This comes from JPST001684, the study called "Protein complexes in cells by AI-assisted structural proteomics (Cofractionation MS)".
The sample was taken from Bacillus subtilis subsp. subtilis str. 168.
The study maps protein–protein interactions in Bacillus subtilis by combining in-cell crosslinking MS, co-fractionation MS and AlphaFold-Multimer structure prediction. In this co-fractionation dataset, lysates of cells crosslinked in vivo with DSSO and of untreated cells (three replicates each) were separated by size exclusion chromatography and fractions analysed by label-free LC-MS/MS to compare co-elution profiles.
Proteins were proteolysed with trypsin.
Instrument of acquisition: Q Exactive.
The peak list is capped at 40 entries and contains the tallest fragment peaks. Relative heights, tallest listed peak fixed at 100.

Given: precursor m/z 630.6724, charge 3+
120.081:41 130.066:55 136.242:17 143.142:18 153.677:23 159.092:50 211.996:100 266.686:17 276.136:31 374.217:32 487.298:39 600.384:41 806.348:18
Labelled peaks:
mz,ion
374.22,y3+ +AQR
487.30,y4+ +L
600.38,y5+ +L
276.14,b2+ +FQ
120.08,Imm-F
159.09,Imm-W
Putative peptide: FQTLGGWWSQVLLAQR
Est. probability: 90%
Molecular formula: C89H132N24O22 | Calculated monoisotopic mass: 1888.9948 Da | Cleavages seen: 4 of 15 | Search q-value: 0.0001 | From protein: Putative aminopeptidase YtoP (ytoP, O34924) | Protein's organism: Bacillus subtilis | Stretches of unproven order: F1-Q2, T3-V11, A14-R16